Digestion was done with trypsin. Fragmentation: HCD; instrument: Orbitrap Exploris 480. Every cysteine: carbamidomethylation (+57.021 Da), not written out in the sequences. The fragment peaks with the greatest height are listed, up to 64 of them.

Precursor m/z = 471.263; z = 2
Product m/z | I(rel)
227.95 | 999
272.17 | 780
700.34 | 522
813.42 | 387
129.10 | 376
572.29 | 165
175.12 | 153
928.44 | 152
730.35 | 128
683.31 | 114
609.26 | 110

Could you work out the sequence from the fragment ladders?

Taking the precursor at m/z 471.263 with its charge of 2+, we get a neutral mass of 940.511 Da.

For the y series, read from the C-terminus and start from water plus a proton (19.018):
y1 175.12: +156.10 = R
y2 272.17: +97.05 = P
y? 572.29: +300.12 = a gap that fits H + Y, or N + W (order open)
y? 700.34: +128.05 = Q
y? 813.42: +113.08 = L/I
Difference between MH+ and the last y ion: 128.10 = K

Putting the steps together: KLQ[gap 300.12]PR. This is not a full sequence. L stands for leucine or isoleucine, which have the same mass.

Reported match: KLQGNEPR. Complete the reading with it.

300.12 Da is GNE, whose residues add up to 300.107.
Its calculated mass is 940.509 Da, and the precursor gives 940.511.

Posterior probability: 99%
Fragment ions:
272.17: y(2)
700.34: y(6)
813.42: y(7)
572.29: y(5)
175.12: y(1)
683.31: y(6)-NH3